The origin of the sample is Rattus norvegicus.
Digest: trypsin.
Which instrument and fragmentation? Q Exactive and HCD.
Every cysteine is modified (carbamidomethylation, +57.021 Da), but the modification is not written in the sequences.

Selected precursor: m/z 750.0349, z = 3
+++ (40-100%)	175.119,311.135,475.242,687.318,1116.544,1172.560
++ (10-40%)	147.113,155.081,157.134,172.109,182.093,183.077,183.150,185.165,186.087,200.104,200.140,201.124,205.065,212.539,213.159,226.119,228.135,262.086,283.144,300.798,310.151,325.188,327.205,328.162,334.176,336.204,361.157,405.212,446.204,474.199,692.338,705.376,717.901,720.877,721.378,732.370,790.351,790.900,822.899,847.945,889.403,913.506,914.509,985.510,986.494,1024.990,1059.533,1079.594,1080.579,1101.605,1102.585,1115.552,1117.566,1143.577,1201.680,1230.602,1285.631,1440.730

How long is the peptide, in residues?
It contains 19 residues.

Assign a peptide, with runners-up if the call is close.
QAQYLGM(+15.99)PINGPFKPDHYR
Match confidence: very high, 99%
Other possibilities: n/a

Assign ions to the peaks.
311.135 = b3-NH3, 687.318 = y5, 1172.560 = b11-NH3, 175.119 = y1, 475.242 = y3, 1116.544 = y9, 721.378 = y12++ isotope, 720.877 = y12++, 328.162 = b3, 474.199 = b4-NH3, 182.093 = b2-H2O, 1230.602 = y10, 155.081 = int GP, 200.104 = b2, 1440.730 = y12, 172.109 = a2, 325.188 = int PIN, 200.140 = int IN-CO, 790.900 = y14-CH4SO++, 822.899 = y14++, 183.077 = b2-NH3, 1059.533 = y8, 228.135 = int IN, 334.176 = int YLG, 1024.990 = y17++, 790.351 = b7-H2O, 405.212 = int QYL, 310.151 = b3-H2O, 205.065 = int GM(+15.99)

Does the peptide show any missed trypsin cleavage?
Zero missed sites.

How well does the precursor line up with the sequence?
theoretical_mz=750.0371; error=-2.9 ppm.

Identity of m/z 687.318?
m/z 687.318, ion y5, the last 5 residues (PDHYR), charge 1+.

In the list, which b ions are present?
b2 and b3.